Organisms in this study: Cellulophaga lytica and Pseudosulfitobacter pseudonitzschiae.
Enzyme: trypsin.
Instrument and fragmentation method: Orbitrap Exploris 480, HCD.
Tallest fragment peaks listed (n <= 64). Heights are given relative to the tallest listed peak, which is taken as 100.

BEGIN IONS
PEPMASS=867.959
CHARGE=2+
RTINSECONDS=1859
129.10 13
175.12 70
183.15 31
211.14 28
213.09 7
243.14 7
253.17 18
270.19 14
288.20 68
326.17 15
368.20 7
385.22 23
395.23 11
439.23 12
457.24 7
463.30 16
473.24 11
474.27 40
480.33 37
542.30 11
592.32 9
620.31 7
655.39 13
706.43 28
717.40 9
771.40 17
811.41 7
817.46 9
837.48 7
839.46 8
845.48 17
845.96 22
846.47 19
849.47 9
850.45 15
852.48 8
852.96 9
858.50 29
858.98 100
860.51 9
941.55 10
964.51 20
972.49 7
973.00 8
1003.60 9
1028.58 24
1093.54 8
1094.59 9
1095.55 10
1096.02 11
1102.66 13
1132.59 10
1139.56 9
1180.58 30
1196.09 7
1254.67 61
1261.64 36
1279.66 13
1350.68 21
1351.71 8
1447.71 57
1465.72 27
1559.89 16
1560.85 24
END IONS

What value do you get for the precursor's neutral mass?
1733.903 Da, where the mass equals 2 times (m/z − 1.00728).

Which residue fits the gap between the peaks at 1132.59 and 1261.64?
Peak-to-peak difference 129.05; matches glutamate (E), residue mass 129.04.

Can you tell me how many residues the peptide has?
Residue count: 15.

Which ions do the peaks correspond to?
175.12 → y1
243.14 → int. IE
253.17 → b2-NH3
270.19 → b2
288.20 → y2
368.20 → b3-NH3
385.22 → b3
439.23 → b4-NH3
457.24 → y4-NH3
474.27 → y4
771.40 → b7
811.41 → y14(2+)
964.51 → y8
1093.54 → y9
1132.59 → b10
1180.58 → y10
1261.64 → b11
1279.66 → y11
1350.68 → y12
1447.71 → b13
1465.72 → y13

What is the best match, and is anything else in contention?
IRDAVSEFTIEGELR - confident

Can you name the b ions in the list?
b2, b3, b7, b10, b11 and b13.

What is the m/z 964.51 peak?
The ion y8 accounts for m/z 964.51: the last 8 residues (FTIEGELR), charge 1+.

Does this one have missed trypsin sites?
No cut occurred after R2, so the count is 1.